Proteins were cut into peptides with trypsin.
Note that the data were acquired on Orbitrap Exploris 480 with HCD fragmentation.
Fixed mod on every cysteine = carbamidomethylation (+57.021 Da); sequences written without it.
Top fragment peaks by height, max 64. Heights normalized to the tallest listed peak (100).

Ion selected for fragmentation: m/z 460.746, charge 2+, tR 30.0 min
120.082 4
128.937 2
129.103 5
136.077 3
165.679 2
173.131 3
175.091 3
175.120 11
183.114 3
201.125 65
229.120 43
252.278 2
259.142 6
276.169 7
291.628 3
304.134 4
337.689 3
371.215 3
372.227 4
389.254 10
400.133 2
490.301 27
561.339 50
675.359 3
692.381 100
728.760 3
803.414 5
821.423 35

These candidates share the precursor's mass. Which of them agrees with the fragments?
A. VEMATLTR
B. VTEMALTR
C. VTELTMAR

Candidate A. Matched ions (b and y): 8 for A, 5 for B and 3 for C.

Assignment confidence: confident
Annotated peaks: y1 (175.12), a2 (201.13), b2 (229.12), y2-NH3 (259.14), y2 (276.17), internal-MAT (304.13), y6-H2O²⁺ (337.69), y3-NH3 (372.23), y3 (389.25), y4 (490.30), y5 (561.34), y6-NH3 (675.36), y6 (692.38), y7-H2O (803.41), y7 (821.42)